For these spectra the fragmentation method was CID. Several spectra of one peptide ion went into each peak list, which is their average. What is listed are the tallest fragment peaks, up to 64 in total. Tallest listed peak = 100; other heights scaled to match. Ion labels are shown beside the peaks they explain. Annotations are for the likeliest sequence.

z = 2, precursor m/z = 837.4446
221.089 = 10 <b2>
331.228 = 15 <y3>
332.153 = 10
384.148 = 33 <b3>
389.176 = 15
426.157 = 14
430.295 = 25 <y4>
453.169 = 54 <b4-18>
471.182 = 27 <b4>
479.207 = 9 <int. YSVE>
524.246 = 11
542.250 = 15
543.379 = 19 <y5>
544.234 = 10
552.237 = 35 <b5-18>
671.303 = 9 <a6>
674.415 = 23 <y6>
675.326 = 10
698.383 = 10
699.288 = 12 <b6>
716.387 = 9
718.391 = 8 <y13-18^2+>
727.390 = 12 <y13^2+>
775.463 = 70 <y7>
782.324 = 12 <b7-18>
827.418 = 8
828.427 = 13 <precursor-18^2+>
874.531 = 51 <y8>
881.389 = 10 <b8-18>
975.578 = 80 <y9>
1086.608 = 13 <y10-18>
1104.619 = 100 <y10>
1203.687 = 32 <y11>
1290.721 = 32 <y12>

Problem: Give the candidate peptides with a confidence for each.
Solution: GYYSVETVTMLVALK 0.99

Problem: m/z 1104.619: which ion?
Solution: The ion observed at m/z 1104.619 is y10. It represents the last 10 residues (ETVTMLVALK), charge 1+.

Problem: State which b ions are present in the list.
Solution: b2, b3, b4 and b6.

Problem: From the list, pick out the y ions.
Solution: y3, y4, y5, y6, y7, y8, y9, y10, y11, y12 and y13.

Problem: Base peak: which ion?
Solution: m/z 1104.619: y10, the last 10 residues (ETVTMLVALK), charge 1+.